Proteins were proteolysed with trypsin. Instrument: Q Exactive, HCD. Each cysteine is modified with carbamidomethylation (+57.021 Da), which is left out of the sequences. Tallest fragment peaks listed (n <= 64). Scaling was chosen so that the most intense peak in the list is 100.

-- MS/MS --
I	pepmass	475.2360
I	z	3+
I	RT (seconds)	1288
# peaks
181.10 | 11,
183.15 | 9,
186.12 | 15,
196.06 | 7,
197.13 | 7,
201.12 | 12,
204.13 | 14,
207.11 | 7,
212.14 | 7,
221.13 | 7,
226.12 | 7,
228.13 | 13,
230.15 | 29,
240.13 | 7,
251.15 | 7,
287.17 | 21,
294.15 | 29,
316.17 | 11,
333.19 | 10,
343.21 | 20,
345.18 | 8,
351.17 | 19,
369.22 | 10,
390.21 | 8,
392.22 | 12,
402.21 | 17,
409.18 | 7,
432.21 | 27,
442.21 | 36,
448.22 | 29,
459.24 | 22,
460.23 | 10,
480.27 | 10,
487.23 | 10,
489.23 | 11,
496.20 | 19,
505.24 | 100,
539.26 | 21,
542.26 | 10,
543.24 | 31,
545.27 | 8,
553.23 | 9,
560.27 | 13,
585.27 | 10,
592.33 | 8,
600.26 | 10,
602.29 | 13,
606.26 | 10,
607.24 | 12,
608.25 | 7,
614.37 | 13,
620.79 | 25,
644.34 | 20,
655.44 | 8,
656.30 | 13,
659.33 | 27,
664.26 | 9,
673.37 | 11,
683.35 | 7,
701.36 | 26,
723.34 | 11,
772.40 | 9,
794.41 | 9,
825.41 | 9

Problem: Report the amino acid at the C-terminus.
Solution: Lysine, i.e. K.

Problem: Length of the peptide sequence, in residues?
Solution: 12 residues.

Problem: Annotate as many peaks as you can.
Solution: y2 294.15; y3 409.18; y4 496.20; y6 723.34; y8++ 460.23; b3 390.21; b4 505.24; b5 602.29; b6 701.36; y2-CH4SO 230.15; y3-CH4SO 345.18; y4-CH4SO 432.21; y5-CH4SO 560.27; y5-H2O 606.26; y5-NH3 607.24; y6-CH4SO 659.33; b4-H2O 487.23; b5-NH3 585.27; b6-H2O 683.35; a6 673.37

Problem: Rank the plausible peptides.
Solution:
1) KFNDPVVQSDM[+15.9949]K | very strong, 99%